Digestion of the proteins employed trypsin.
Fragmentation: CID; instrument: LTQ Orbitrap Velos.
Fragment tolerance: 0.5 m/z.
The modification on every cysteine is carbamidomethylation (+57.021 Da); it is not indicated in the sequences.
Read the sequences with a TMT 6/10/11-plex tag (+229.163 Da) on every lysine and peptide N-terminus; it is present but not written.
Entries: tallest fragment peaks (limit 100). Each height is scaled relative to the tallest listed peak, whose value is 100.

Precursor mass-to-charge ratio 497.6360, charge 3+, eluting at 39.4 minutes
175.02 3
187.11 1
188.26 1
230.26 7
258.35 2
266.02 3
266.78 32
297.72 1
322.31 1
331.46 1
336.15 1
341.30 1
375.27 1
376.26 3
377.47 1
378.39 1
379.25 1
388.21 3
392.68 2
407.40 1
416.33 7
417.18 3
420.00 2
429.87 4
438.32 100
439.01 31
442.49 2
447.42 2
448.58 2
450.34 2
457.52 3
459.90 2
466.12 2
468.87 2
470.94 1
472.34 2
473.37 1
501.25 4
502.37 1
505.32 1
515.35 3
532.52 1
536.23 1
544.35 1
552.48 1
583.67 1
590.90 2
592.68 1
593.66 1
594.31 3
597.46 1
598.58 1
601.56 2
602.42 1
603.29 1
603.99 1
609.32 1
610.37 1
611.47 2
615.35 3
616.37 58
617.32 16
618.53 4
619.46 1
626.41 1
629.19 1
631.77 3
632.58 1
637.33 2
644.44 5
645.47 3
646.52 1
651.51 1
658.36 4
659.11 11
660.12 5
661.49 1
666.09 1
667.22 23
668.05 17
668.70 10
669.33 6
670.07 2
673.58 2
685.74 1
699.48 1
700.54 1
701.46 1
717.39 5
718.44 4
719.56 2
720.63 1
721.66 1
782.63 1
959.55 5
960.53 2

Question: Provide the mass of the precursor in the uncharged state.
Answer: From (m/z − 1.00728) × 3 we get 1489.886 Da.

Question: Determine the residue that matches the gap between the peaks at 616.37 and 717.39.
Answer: A gap of 101.02 fits threonine (T), residue mass 101.05.

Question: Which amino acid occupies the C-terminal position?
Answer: Arginine, R.

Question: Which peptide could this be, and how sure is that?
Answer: GTLDTLEKR - 99%

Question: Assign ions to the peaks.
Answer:
175.02	y1
266.78	y2^2
388.21	b2
438.32	y5^2
501.25	b3
502.37	b3 13C
515.35	y2-NH3
616.37	b4
617.32	b4 13C
644.44	y3-NH3
645.47	y3-NH3 13C
659.11	b8^2
717.39	b5
959.55	b7
960.53	b7 13C

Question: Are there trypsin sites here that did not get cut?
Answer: Missed sites: 1, after K8.

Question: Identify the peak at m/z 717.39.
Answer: The ion b5 accounts for m/z 717.39: the first 5 residues (GTLDT), charge 1+.

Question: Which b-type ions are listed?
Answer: b2, b3, b4, b5, b7 and b8.